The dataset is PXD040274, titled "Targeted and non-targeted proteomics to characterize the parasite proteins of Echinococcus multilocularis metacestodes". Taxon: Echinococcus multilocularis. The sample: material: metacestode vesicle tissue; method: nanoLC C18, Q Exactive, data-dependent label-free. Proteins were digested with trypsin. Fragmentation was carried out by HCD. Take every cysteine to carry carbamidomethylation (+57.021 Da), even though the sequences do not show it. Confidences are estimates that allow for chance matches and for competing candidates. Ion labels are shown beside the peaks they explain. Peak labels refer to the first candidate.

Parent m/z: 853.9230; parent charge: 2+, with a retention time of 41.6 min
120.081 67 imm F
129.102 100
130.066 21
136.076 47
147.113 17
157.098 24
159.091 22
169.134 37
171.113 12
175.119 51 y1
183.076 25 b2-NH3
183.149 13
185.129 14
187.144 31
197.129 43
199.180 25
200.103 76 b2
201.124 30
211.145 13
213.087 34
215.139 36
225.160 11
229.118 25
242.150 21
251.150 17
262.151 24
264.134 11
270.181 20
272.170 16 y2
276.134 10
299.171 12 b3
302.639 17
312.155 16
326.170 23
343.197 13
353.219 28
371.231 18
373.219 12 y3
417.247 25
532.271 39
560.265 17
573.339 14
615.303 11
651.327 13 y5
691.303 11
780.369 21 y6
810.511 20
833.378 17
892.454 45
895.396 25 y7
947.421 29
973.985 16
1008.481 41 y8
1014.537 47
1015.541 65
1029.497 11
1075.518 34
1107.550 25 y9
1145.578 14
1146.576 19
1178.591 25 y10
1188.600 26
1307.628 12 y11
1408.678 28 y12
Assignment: AQVTEAVLDEFMTPR
P(correct): 0.99
PTMs: none | Theoretical neutral mass: 1705.8345 Da | Error: -1.8 ppm | Share of listed intensity explained: 27% | Bond coverage: 12 of 14 | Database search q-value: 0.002 | Species: Echinococcus multilocularis